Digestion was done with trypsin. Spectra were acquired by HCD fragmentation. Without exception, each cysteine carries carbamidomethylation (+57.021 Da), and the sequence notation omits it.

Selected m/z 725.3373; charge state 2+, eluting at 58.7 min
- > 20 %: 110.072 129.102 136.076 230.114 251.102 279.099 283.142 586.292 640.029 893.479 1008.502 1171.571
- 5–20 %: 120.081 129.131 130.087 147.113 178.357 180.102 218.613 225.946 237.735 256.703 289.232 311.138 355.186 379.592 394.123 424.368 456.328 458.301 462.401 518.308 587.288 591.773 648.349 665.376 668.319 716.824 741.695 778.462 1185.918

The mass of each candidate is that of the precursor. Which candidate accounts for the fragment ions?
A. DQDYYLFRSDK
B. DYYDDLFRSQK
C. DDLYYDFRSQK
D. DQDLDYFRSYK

DYYDDLFRSQK, labeled B. Matched fragment ions of the b and y series: 1 for A, 9 for B, 3 for C and 1 for D.

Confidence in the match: 0.99
Assignments: imm(F) at 120.081; y1-H2O at 129.102; y1-NH3 at 130.087; imm(Y) at 136.076; y1 at 147.113; a2 at 251.102; b2 at 279.099; internal YDD at 394.123; y4 at 518.308; y9²⁺ at 586.292; y5-NH3 at 648.349; y5 at 665.376; precursor-NH3²⁺ at 716.824; y6 at 778.462; y7 at 893.479; y8 at 1008.502; y9 at 1171.571